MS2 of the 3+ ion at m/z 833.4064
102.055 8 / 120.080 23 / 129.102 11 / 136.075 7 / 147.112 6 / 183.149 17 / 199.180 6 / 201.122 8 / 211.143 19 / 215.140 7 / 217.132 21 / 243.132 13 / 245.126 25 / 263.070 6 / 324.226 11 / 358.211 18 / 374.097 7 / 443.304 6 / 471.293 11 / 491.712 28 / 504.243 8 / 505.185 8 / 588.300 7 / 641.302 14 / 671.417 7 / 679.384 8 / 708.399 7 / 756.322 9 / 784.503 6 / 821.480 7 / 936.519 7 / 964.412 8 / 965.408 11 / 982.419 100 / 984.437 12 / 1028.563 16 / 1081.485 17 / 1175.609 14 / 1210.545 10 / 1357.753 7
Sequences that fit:
* FPIISILEDM(+15.99)LEVPEDHNNEK (very high, 98%)
Elemental formula: C110H172N26O38S; Error: -2.9 ppm; Matched intensity: 84%; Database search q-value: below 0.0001; From protein: 17.6 kDa class II heat shock protein (HSP17.6, P29830); Residues: 6-26; Species: Arabidopsis thaliana; Measured neutral mass: 2497.197 Da; Residues whose order the peaks leave open: F1-P2, S5-I6, E8-D9, P14-E15, N18-E20
Marked peaks: 982.42: y8, 491.71: y8 2+, 245.13: b2, 120.08: immonium F, 217.13: a2, 211.14: int PI, 358.21: b3, 183.15: int PI-CO, 1081.49: y9, 1028.56: b9, 1175.61: b10, 641.30: y5, 243.13: int LE, 324.23: int PII, 471.29: b4, 129.10: y1-H2O, 965.41: y8-NH3, 1210.55: y10, 756.32: y6, 102.06: immonium E, 504.24: y4, 964.41: y8-H2O, 201.12: int IS, 215.14: int LE-CO, 671.42: b6, 147.11: y1, 784.50: b7, 263.07: int DM(+15.99)

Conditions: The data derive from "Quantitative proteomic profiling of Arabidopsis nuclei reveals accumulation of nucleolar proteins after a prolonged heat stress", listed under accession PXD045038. The sample was sourced from Arabidopsis thaliana. Sample conditions: strain: Col-0; material: seedling nuclei; time: 15-day-old seedlings; medium: MS medium with 1% sucrose; extract: nuclear protein extract. The protein sample was treated with trypsin for digestion. The spectra were recorded on Q Exactive Plus.